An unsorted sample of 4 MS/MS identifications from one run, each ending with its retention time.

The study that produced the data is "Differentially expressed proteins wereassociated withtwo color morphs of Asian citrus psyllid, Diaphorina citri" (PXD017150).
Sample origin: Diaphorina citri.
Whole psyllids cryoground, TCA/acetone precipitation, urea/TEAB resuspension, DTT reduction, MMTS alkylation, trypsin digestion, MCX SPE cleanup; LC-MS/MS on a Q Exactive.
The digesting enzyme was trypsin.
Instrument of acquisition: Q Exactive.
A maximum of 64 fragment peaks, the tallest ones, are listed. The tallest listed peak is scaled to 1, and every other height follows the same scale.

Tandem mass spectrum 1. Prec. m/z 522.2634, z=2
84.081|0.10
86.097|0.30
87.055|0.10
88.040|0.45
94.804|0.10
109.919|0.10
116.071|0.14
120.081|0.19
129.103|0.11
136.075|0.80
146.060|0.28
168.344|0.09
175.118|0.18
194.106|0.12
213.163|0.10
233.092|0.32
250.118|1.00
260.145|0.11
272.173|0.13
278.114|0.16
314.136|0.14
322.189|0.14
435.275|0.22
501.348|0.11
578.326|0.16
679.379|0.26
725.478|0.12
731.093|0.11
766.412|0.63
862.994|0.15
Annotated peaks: imm. L/I = 86.097, a1 = 87.055, imm. F = 120.081, imm. Y = 136.075, y1 = 175.118, a2 = 250.118, b2 = 278.114, y2 = 322.189, y3 = 435.275, y4 = 578.326, y5 = 679.379, y6 = 766.412
Hits:
1. NYSTE(+14.02)LFR, probability 90%
Retention time: 39.0 min

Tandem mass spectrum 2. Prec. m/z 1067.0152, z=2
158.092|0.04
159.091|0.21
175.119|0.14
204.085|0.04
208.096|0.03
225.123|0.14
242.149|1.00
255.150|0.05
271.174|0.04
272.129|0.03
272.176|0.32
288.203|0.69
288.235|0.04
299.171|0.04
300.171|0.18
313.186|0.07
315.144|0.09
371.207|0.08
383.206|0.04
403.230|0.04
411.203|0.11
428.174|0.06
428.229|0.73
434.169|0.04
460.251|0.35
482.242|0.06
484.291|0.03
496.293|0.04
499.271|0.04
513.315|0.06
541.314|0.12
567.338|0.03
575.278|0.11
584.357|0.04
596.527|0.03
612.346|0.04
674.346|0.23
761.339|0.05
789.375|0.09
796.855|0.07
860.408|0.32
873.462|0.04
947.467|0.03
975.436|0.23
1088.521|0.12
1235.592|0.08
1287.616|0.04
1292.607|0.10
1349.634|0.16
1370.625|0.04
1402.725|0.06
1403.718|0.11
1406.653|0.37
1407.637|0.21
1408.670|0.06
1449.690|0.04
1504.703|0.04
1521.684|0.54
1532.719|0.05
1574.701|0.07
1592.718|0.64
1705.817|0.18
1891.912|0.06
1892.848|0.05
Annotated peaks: y1-17 = 158.092, imm. W = 159.091, y1 = 175.119, b2-17 = 225.123, b2 = 242.149, y2-17 = 271.174, int(WI-28) = 272.176, y2 = 288.203, int(WI) = 300.171, int(QW) = 315.144, int(WIA) = 371.207, y3 = 403.230, b3-17 = 411.203, b3 = 428.229, y4 = 460.251, a4 = 513.315, b4 = 541.314, y5 = 575.278, a5 = 584.357, b5 = 612.346, y6 = 674.346, y15(2+) = 761.339, y7 = 789.375, y16(2+) = 796.855, y8 = 860.408, y9 = 975.436, y10 = 1088.521, y11 = 1235.592, y12 = 1292.607, y13 = 1349.634, y14 = 1406.653, y15 = 1521.684, y16-18 = 1574.701, y16 = 1592.718
Hits:
1. LQWIAN(+0.98)GGGFIDADVDGDLR, probability 98%
Retention time: 71.0 min

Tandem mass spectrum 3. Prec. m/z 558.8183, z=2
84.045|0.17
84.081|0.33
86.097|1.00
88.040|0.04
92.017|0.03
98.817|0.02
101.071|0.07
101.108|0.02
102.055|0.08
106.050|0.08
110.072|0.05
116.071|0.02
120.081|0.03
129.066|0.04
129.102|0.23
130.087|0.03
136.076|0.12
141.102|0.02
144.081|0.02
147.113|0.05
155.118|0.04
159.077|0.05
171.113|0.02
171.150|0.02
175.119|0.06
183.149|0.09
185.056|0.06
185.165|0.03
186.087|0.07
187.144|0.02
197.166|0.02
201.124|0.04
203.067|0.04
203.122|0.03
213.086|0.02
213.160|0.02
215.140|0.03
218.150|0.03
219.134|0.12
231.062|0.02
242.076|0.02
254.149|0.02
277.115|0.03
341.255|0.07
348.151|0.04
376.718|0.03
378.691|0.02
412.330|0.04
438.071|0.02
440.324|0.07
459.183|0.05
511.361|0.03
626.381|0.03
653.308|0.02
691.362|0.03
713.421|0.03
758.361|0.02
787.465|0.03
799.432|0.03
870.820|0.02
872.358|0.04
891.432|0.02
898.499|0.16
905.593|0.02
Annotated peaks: imm. Q-17 = 84.045, imm. K-17 = 84.081, imm. L/I = 86.097, y1-18 = 88.040, imm. Q = 101.071, a1 = 101.108, y1 = 106.050, int(VA) = 171.113, int(N(+0.98)S-18) = 185.056, int(IV-28) = 185.165, int(GQ) = 186.087, y2-18 = 201.124, int(N(+0.98)S) = 203.067, int(IV) = 213.160, y2 = 219.134, b3 = 341.255, b8-18(2+) = 376.718, a4 = 412.330, b4 = 440.324, b5 = 511.361, b7 = 713.421, y8-18 = 758.361, b9 = 898.499
Hits:
1. KIVVAN(+0.98)SGQLS, probability 99%
Retention time: 24.9 min

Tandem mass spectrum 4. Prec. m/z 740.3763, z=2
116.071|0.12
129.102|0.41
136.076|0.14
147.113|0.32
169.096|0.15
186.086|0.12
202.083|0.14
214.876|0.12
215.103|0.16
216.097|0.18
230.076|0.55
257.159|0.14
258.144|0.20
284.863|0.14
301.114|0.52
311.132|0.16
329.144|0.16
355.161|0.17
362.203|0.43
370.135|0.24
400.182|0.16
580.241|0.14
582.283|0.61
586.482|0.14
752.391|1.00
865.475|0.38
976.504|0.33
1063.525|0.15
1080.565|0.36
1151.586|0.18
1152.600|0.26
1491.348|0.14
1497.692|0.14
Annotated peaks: y1-18 = 129.102, imm. Y = 136.076, y1 = 147.113, int(NA) = 186.086, int(N(+0.98)N-28) = 202.083, b2 = 215.103, int(SQ) = 216.097, int(N(+0.98)N) = 230.076, y2-18 = 257.159, y2-17 = 258.144, int(N(+0.98)NA) = 301.114, b3-18 = 311.132, b3 = 329.144, y3 = 362.203, b4 = 400.182, y5 = 582.283, y7 = 752.391, y8 = 865.475, y9-17 = 976.504, y10-17 = 1063.525, y10 = 1080.565
Hits:
1. VN(+0.98)NASQIGLGYSQK, probability 98%
Retention time: 30.3 min